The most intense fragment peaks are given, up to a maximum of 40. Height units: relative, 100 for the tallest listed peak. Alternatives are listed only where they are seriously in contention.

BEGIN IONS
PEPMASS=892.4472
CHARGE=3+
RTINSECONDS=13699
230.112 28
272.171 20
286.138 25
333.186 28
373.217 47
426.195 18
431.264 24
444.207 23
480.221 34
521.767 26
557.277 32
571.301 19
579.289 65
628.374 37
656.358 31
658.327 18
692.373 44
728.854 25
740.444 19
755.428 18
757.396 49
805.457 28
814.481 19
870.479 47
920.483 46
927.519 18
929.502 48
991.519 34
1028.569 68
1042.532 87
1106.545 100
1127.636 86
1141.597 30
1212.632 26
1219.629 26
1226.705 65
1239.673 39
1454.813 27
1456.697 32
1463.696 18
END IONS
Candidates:
  EGDAKLTVLN(+0.98)VADELEADLIVM(+15.99)GSR | likely, 75%
Neutral mass: 2674.320 Da
Annotated peaks: 1106.545 -> y10, 1042.532 -> b10, 1456.697 -> b14, 1141.597 -> b11, 521.767 -> b10^2, 1219.629 -> y11, 1212.632 -> b12, 286.138 -> internal-N(+0.98)VA, 728.854 -> b14^2, 571.301 -> b11^2, 1463.696 -> y13

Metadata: The proteins underwent trypsin digestion. Data were collected with HCD fragmentation on Q Exactive.